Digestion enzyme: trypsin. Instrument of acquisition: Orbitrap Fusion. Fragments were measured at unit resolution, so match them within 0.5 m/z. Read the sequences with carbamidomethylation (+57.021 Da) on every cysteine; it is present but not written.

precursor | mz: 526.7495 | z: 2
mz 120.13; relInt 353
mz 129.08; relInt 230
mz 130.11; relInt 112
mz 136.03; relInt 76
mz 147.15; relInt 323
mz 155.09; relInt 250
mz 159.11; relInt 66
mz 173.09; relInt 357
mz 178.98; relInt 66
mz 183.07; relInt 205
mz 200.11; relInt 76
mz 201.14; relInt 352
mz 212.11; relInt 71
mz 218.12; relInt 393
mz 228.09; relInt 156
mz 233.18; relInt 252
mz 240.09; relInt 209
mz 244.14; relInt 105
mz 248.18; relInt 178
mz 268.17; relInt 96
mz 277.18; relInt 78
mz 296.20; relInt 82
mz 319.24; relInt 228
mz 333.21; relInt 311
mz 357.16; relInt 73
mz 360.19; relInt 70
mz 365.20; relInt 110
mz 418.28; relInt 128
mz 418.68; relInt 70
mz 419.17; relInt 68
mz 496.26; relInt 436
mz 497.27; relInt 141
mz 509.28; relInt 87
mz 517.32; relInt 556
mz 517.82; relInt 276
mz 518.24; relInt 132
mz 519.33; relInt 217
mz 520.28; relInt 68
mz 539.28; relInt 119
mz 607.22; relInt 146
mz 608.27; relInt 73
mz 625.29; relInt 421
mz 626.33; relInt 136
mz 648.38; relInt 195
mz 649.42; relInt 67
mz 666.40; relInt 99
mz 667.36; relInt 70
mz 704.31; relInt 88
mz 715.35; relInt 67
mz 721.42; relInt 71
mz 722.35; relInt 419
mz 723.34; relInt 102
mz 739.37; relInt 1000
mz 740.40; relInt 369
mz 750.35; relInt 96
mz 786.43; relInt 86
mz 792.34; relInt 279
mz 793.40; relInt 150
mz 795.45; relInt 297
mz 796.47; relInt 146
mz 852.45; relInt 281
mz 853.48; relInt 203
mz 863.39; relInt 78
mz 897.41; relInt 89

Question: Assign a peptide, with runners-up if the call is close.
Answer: EALNEYDAK, 99%

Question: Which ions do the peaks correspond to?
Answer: 739.37 -> y6; 517.32 -> precursor-H2O²⁺; 496.26 -> y4; 625.29 -> y5; 722.35 -> y6-NH3; 218.12 -> y2; 740.40 -> y6 M+1; 173.09 -> a2; 201.14 -> b2; 147.15 -> y1; 333.21 -> y3; 852.45 -> y7; 129.08 -> y1-H2O; 183.07 -> b2-H2O; 497.27 -> y4 M+1; 626.33 -> y5 M+1; 539.28 -> b5-H2O; 723.34 -> y6-NH3 M+1; 296.20 -> b3-H2O; 200.11 -> y2-H2O; 136.03 -> imm. Y; 721.42 -> y6-H2O

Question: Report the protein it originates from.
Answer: Copper amine oxidase-like protein (Nmar_0471, A9A181), residues 410 to 418.

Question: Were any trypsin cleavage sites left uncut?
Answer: It has none.

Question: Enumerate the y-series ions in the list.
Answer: y1, y2, y3, y4, y5, y6 and y7.